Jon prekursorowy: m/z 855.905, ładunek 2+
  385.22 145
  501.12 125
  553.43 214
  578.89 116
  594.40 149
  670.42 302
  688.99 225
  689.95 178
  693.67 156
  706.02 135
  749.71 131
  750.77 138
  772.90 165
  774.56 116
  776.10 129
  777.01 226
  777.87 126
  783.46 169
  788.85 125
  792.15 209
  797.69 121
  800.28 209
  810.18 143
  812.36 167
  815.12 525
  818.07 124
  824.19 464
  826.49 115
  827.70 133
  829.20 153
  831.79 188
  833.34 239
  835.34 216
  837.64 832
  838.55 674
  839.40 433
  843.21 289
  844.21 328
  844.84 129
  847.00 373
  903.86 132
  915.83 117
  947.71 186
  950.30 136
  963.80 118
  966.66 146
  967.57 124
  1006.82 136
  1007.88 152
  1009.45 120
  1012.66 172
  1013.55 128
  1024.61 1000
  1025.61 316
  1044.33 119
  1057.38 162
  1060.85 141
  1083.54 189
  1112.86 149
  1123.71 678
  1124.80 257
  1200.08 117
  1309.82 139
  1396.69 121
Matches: {"QSVSSVVGEM(ox)LQDGMK": "50%", "QSVSSVVGEMLQDGM(ox)K": "40%"}
Neutral mass: 1709.795 Da
Marked peaks (best match):
385.22: b4-NH3
670.42: b7-NH3
792.15: y15++
847.00: precursor-H2O++
1024.61: y9
1025.61: y9 iso1
1123.71: y10
1124.80: y10 iso1
1309.82: y12
1396.69: y13

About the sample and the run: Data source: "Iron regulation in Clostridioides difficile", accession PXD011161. The sample derives from Clostridioides difficile 050-P50-2011. Experimental condition: material: cells (cytoplasmic proteome); genotype: wild type; treatment: high iron; dose: 15 µM iron; time: exponential growth phase; medium: Clostridium difficile minimal medium (CDMM). The sample was digested using trypsin. The instrument was LTQ Orbitrap Elite, and the fragmentation method was CID. MS2 resolution: low (0.5 m/z tolerance).